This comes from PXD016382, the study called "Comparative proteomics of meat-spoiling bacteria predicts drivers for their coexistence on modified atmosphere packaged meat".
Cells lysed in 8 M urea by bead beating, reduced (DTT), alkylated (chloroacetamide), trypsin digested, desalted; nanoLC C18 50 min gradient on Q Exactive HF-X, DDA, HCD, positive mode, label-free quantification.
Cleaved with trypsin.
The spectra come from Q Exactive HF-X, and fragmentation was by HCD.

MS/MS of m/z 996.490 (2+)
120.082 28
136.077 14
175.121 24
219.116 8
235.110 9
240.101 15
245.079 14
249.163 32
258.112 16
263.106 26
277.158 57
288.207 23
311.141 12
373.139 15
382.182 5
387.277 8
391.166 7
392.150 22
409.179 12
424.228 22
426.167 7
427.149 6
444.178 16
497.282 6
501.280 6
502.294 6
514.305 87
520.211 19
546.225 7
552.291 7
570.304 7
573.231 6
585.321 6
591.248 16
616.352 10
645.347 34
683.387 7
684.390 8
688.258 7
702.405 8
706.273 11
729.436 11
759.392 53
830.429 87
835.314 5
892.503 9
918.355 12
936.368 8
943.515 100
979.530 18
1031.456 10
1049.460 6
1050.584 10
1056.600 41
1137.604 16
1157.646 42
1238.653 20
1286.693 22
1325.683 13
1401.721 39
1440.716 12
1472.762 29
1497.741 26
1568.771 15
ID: FDEQADETILANMPELR, probability 0.99
Modifications: none | Monoisotopic mass: 1990.9306 Da | Share of listed intensity explained: 65% | Bonds covered: 14 of 16 | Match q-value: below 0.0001 | Neutral mass: 1990.965 Da | Order not fixed by the main ion series: F1-D2, P14-E15
Peaks accounted for: 943.515 is y8 | 830.429 is y7 | 514.305 is y4 | 759.392 is y6 | 1157.646 is y10 | 1056.600 is y9 | 1401.721 is y12 | 645.347 is y5 | 1472.762 is y13 | 120.082 is imm(F) | 263.106 is b2 | 175.121 is y1 | 288.207 is y2 | 392.150 is b3 | 1286.693 is y11 | 520.211 is b4 | 444.178 is internal DEQA | 258.112 is internal EQ | 591.248 is b5 | 240.101 is internal EQ-18 | 373.139 is internal DEQ | 245.079 is internal DE | 918.355 is b8-18 | 706.273 is b6 | 235.110 is a2 | 936.368 is b8 | 497.282 is y4-17 | 1049.460 is b9 | 835.314 is b7